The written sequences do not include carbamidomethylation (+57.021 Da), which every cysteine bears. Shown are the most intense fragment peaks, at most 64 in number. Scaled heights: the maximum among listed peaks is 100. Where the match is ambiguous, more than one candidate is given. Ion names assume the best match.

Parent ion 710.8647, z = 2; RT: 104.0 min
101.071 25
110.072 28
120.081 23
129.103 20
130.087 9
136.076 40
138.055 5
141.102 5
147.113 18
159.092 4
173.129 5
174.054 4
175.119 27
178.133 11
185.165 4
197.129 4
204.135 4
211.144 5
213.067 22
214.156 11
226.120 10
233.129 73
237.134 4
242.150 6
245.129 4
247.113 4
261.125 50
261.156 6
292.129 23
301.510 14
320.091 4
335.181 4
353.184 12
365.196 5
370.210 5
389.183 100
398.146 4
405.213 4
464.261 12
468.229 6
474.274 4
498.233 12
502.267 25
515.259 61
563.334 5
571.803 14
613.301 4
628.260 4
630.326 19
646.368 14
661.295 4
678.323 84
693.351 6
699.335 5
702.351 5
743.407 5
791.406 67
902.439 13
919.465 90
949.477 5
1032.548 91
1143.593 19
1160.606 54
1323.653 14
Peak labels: 175.119 = y1+ +R, 515.259 = y4+ +PNE, 678.323 = y5+ +Y, 791.406 = y6+ +I, 919.465 = y7+ +Q, 1032.548 = y8+ +L, 1160.606 = y9+ +Q, 261.125 = b2+ +PY, 389.183 = b3+ +Q, 502.267 = b4+ +L, 630.326 = b5+ +Q, 743.407 = b6+ +I, 498.233 = y4-NH3+, 661.295 = y5-NH3+, 902.439 = y7-NH3+, 571.803 = y9-H2O++, 613.301 = b5-NH3+, 233.129 = a2+, 474.274 = a4+, 702.351 = p-NH3++, 214.156 = int. QL-CO, 242.150 = int. QL, 292.129 = int. YQ, 370.210 = int. QLQ, 405.213 = int. YQL, 101.071 = immonium Q, 136.076 = immonium Y
Sequence: PYQLQIYPNER
ID confidence: secure, 99%
Lower-ranked matches: none
Modified residues: none
Monoisotopic mass: 1419.7147 Da
Precursor error: +0.1 ppm
Bond coverage: 7 of 10
Neutral mass: 1419.715 Da
Order not fixed by the main ion series: P1-Y2, P8-E10

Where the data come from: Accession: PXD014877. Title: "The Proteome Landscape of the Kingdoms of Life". Sample conditions: organism: Gallus gallus; fraction: high-pH fraction 7. For digestion, trypsin was used. Fragmentation was carried out by HCD, with Q Exactive as the instrument.